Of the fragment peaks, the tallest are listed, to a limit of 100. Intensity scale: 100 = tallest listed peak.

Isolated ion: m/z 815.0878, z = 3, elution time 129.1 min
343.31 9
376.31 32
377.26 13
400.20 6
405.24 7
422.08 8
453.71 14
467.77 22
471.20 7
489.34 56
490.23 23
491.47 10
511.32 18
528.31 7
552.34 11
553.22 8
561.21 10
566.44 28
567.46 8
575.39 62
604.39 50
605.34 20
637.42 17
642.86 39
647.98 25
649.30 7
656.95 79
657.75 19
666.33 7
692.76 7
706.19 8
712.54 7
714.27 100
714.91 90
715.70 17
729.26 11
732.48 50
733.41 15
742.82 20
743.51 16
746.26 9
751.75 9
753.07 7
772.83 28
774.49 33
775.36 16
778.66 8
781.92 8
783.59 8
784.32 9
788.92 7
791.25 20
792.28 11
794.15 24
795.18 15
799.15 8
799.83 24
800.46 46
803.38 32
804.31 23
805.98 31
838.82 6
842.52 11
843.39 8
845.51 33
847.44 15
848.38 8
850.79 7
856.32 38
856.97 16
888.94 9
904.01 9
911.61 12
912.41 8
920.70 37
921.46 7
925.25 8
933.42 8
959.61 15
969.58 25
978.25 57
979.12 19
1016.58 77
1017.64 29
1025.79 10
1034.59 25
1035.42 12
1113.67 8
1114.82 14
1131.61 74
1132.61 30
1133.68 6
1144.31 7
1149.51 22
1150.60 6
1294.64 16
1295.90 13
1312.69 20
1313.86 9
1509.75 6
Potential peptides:
#1 (tmt)-LFFHC(cam)SQYN(deam)GNLQDLK(tmt) [0.98]
Mods: a TMT 6/10/11-plex tag on the N-terminus, carbamidomethylation on C5, deamidation on N9 and a TMT 6/10/11-plex tag on K16
Precursor error: +0.3 ppm
Share of listed intensity explained: 58%
Bonds covered: 14 of 15
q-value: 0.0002
From protein: Cold shock domain-containing protein E1 (CSDE1, O75534)
Protein's organism: Homo sapiens
Peak labels: 714.27 is b9++, 656.95 is b8++, 1016.58 is y7, 1131.61 is y8, 575.39 is b7++, 978.25 is b14++, 489.34 is y2, 604.39 is y3, 732.48 is y4, 856.32 is b12++, 920.70 is b13++, 774.49 is b4, 845.51 is y5, 376.31 is y1, 1132.61 is y8 isotope, 1017.64 is y7 isotope, 566.44 is y8++, 647.98 is y9++ or b8-H2O++, 1034.59 is b15++, 799.83 is b11++, 467.77 is b5++, 1149.51 is b7, 1312.69 is b8, 605.34 is y3 isotope, 742.82 is b10++, 511.32 is b6++, 637.42 is b3, 1294.64 is y9, 775.36 is b4 isotope, 847.44 is b12-H2O++, 959.61 is y6, 733.41 is y4 isotope, 911.61 is b13-H2O++, 904.01 is y13++, 1313.86 is b8 isotope, 343.31 is b1, 1113.67 is y8-H2O, 1150.60 is b7 isotope, 1509.75 is y11

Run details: The sample was taken from Homo sapiens. Enzyme: trypsin. How were the spectra acquired? On Orbitrap Fusion, using CID. Fragment tolerance: 0.5 m/z.